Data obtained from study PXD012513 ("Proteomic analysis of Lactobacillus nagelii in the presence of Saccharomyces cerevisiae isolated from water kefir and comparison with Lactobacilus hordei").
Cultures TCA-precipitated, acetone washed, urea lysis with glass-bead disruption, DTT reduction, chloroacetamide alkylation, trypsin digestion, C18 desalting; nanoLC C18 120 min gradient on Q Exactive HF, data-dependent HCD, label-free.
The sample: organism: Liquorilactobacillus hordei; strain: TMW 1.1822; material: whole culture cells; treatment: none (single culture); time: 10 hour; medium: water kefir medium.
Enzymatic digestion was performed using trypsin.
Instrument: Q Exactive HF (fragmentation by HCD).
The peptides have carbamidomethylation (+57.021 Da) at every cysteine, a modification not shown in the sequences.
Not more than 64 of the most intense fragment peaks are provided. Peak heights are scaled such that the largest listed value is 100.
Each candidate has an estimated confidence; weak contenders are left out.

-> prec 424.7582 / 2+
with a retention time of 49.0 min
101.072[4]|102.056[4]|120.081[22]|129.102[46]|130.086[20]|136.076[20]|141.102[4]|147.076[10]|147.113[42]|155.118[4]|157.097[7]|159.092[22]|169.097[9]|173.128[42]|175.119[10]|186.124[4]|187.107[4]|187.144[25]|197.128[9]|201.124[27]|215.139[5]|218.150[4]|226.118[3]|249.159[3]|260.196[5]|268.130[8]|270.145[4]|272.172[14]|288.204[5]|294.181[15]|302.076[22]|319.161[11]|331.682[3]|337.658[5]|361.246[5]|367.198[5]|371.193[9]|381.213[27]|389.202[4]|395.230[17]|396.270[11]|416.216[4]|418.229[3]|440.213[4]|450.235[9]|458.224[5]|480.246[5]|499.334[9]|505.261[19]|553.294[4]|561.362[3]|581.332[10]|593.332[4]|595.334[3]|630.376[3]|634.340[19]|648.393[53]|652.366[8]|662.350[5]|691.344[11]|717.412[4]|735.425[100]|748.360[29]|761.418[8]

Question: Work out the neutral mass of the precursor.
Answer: A neutral mass of 847.502 Da follows from (m/z − 1.00728) × 2.

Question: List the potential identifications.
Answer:
* ISSSLTIK (99%)

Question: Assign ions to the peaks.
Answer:
  735.43 y7
  648.39 y6
  129.10 y1-H2O
  147.11 y1
  173.13 a2
  201.12 b2
  130.09 y1-NH3
  361.25 y3
  260.20 y2
  270.15 b3-H2O
  389.20 internal SSLT
  717.41 y7-H2O
  561.36 y5
  630.38 y6-H2O

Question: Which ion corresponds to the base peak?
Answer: The ion at m/z 735.425 is y7, corresponding to the last 7 residues (SSSLTIK), charge 1+.